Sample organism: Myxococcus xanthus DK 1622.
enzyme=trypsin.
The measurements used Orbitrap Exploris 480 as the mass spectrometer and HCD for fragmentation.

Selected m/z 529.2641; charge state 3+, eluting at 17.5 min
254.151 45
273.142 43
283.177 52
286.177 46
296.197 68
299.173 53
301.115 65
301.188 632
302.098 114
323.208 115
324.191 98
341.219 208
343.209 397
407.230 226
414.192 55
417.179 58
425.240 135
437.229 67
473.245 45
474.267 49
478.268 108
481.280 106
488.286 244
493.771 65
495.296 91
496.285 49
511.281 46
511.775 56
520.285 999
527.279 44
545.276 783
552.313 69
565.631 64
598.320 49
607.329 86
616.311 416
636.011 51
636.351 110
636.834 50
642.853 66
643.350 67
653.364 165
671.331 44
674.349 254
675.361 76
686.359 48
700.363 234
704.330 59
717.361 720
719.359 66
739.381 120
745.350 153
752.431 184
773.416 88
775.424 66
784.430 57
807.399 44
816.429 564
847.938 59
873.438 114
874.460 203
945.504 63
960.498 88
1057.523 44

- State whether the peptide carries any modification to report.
  The answer is no.

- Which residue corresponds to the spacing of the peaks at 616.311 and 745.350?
  A difference of 129.039 is observed; it matches glutamate (E), residue mass 129.043.

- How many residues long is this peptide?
  It has 15 residues.

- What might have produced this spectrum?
  DADANLLKEGTDPAR, probability 99%

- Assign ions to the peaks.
  343.209 = y3; 616.311 = y6; 745.350 = y7; 873.438 = y8; 437.229 = y8^2; 493.771 = y9^2; 607.329 = y11^2; 642.853 = y12^2; 700.363 = y13^2; 302.098 = b3; 598.320 = y11-18^2; 643.350 = y12^2 M+1
Likely co-fragmented peptide: QLVTAPM[Oxidation]PGK [z=2] - 301.188 = y3; 341.219 = b3; 545.276 = y5; 717.361 = y7; 816.429 = y8